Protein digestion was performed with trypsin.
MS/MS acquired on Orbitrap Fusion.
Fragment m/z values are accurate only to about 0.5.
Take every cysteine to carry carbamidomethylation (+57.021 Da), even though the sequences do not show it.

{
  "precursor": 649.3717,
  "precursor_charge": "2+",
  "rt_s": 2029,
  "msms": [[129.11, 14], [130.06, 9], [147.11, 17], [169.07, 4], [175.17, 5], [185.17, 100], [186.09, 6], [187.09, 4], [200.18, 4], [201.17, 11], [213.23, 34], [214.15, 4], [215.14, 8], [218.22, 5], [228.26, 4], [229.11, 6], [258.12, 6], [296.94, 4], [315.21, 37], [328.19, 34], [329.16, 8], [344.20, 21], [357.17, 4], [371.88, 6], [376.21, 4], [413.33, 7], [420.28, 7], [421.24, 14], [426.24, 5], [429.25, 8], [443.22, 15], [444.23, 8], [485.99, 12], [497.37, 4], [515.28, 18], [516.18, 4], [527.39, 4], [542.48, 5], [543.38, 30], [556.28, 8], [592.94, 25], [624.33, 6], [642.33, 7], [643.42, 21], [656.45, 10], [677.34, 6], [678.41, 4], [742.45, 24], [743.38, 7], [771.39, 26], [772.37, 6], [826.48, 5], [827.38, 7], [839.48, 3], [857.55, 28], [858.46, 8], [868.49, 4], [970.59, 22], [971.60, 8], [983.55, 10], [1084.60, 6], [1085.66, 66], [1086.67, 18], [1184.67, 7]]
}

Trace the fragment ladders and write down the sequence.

The neutral mass is 1296.729 Da for the 2+ precursor at m/z 649.3717.

y ions in order from the C-terminus, measured from water plus a proton (19.018):
y1 147.11: +128.09 = K/Q
y2 218.22: +71.11 = A
y3 315.21: +96.99 = P
y4 444.23: +129.02 = E
y5 515.28: +71.05 = A
y6 643.42: +128.14 = K/Q
y7 742.45: +99.03 = V
y8 857.55: +115.10 = D
y9 970.59: +113.04 = L/I
y10 1085.66: +115.07 = D
y11 1184.67: +99.01 = V
Interval from the last y ion to the full peptide (MH+): 113.07 = L/I

Beginning at a proton (1.007), read the b ions from the N-terminus:
b2 213.23: +212.22 = maybe D + P, or L/I + V; order not shown
b3 328.19: +114.96 = D
b5 556.28: +228.09 = maybe D + L/I, or E + V, or M + P, or N + N; order not shown
b(n) 983.55: +427.27 = an unresolved gap
Gap between the last b ion and the whole peptide (MH+, less water): 296.18 = an unresolved gap

Calculated mass 1296.729 Da; matched peptide IVDLDVKAEPAK. Caveat: nothing in these steps tells L from I or K from Q.

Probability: 0.99
Peak labels:
a2	185.17
y10	1085.66
y3	315.21
b3	328.19
b2	213.23
y10 2+	543.38
y8	857.55
y11 2+	592.94
y7	742.45
y9	970.59
y6	643.42
y10 isotope	1086.67
y5	515.28
y1	147.11
y1-H2O	129.11
y9 2+	485.99
y2-NH3	201.17
b9	983.55
y8 isotope	858.46
y8 2+	429.25
y9 isotope	971.60
y4	444.23
b5	556.28
y7 isotope	743.38
a4	413.33
y11	1184.67
y7 2+	371.88
y2	218.22
a8	826.48
y4-H2O	426.24
y5 isotope	516.18
y5-H2O	497.37
y2-H2O	200.18
y8-H2O	839.48